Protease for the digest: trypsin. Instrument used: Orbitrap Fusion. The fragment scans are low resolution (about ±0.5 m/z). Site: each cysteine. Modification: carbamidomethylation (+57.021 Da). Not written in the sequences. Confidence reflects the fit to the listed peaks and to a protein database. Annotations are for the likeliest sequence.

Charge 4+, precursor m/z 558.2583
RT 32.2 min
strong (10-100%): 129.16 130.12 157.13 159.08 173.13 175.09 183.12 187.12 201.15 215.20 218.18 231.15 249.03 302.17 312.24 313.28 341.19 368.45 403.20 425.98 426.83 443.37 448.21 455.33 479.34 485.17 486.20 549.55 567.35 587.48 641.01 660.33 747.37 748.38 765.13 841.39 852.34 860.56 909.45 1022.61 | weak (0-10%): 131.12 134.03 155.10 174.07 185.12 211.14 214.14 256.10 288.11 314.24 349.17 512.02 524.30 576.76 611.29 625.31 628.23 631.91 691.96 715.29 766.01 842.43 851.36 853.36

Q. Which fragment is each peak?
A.
129.16	y1-H2O
173.13	a2
175.09	y3^2
183.12	b2-H2O
201.15	b2
218.18	y2
302.17	b3
341.19	b4-H2O
349.17	y3
455.33	y9^2
486.20	y4
512.02	y10^2
576.76	y11^2
628.23	b18^3
631.91	y12-H2O^2
641.01	y12^2
765.13	y14^2
852.34	y8
853.36	y8+i
909.45	y9
1022.61	y10

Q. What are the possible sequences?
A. {"TVTGEDVTM[Oxidation]EELGGAHTHMAK": "confident"}

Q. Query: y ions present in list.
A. y2, y3, y4, y8, y9, y10, y11, y12 and y14.

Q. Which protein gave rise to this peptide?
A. Propionyl-CoA carboxylase beta chain (MSMEG_1813, A0QTE7), residues 217 to 237.